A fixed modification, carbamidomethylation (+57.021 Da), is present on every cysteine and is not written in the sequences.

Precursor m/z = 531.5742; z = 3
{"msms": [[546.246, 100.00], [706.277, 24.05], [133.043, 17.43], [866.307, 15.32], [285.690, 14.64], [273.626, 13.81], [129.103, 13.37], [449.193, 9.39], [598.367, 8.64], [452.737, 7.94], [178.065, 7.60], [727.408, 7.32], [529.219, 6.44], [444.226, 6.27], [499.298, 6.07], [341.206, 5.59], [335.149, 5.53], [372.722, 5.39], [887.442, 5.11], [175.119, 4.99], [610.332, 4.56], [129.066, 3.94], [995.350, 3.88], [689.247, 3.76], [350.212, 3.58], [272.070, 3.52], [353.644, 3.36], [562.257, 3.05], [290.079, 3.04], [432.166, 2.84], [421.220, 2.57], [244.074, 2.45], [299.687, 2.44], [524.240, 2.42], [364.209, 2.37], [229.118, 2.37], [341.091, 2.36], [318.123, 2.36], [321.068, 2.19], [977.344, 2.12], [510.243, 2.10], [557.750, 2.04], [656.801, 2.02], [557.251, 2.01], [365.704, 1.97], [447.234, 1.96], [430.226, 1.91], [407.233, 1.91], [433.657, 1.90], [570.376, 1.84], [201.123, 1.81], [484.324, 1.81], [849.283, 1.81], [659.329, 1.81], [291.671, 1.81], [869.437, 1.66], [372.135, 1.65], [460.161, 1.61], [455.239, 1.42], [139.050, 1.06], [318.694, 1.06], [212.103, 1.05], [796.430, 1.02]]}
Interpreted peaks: [(175.12, "y1"), (335.15, "y2"), (449.19, "y3"), (546.25, "y4"), (273.63, "y4(2+)"), (706.28, "y5"), (353.64, "y5(2+)"), (866.31, "y6"), (433.66, "y6(2+)"), (995.35, "y7"), (499.30, "b6"), (598.37, "b7"), (299.69, "b7(2+)"), (727.41, "b8"), (364.21, "b8(2+)"), (887.44, "b9"), (444.23, "b9(2+)"), (524.24, "b10(2+)"), (318.12, "y2-NH3"), (432.17, "y3-NH3"), (529.22, "y4-NH3"), (689.25, "y5-NH3"), (849.28, "y6-NH3"), (977.34, "y7-H2O"), (869.44, "b9-H2O"), (570.38, "a7"), (129.07, "internal GA"), (201.12, "internal VE-CO"), (212.10, "internal PN"), (229.12, "internal VE"), (272.07, "internal EC-H2O"), (290.08, "internal EC"), (321.07, "internal CC"), (372.14, "internal CPN"), (133.04, "C(cam) immonium")]
Best match: GGKKGAVECCPNCR (confidence 99%)
Modifications: only the fixed ones
Formula: C61H105N23O21S3
Theoretical neutral mass: 1591.7018 Da
Precursor error: -0.6 ppm
Explained intensity: 74%
Backbone bonds with an ion: 8 of 13
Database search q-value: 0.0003
Protein match: DnaJ homolog subfamily A member 1 (Dnaja1, P63037)
Residues the ladder does not order: G1-A6

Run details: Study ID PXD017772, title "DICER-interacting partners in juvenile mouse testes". organism=Mus musculus. The sample: material: testis lysate; time: 17-18 days postpartum; treatment: anti-DICER immunoprecipitation; extract: immunoprecipitate, on-bead trypsin digest. The protein sample was treated with trypsin for digestion. Fragment spectra were generated by HCD and measured on Q Exactive HF-X.